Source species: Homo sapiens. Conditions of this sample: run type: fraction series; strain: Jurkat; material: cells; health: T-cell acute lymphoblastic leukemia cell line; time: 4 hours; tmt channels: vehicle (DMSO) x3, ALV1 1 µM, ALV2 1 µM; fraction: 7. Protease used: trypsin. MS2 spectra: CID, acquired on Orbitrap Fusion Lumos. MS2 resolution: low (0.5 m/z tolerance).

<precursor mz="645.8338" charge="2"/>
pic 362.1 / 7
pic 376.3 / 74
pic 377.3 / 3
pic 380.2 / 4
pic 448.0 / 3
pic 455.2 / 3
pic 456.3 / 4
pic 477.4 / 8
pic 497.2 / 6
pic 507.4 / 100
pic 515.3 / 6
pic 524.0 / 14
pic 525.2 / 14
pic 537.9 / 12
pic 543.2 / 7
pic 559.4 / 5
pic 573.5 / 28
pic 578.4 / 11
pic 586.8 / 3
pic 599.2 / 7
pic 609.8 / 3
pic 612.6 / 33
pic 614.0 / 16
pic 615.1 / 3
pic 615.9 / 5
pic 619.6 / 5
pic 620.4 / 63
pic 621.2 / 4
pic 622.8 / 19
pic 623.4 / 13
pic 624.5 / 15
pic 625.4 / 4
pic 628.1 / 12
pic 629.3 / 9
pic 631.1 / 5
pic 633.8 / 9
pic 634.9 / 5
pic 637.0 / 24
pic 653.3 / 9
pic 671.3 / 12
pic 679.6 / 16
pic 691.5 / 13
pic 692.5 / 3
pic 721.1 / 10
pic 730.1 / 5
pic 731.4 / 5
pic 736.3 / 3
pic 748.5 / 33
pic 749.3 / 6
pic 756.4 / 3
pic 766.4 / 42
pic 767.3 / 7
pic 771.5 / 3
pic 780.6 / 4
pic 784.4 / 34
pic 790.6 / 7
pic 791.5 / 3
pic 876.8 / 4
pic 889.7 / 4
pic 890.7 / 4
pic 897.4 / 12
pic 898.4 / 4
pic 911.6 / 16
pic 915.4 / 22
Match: ESYYQLMK[TMT6plex] (almost certain)
Molecular formula: C56[13C]4H92N11[15N]O17S | Theoretical neutral mass: 1289.6529 Da | Error: +0.1 ppm | Intensity explained: 58% | Bonds covered: 6 of 7 | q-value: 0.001 | Source protein: Spermidine synthase (SRM, P19623) | Position in protein: 187-194 | Taxon: Homo sapiens | Neutral mass: 1289.653 Da | Stretches of unproven order: E1-S2
Fragment ions: y2 at 507.4; y1 at 376.3; y3 at 620.4; b6-18 at 766.4; b6 at 784.4; y4 at 748.5; precursor-18(2+) at 637.0; b7 at 915.4; y5 at 911.6; b5 at 671.3; b7-18 at 897.4; y6(2+) at 537.9; b5-18 at 653.3; b4 at 543.2; b3-18 at 362.1; y4 iso1 at 749.3; y4-17 at 731.4; y5(2+) at 456.3; b3 at 380.2; a6 at 756.4; y1 iso1 at 377.3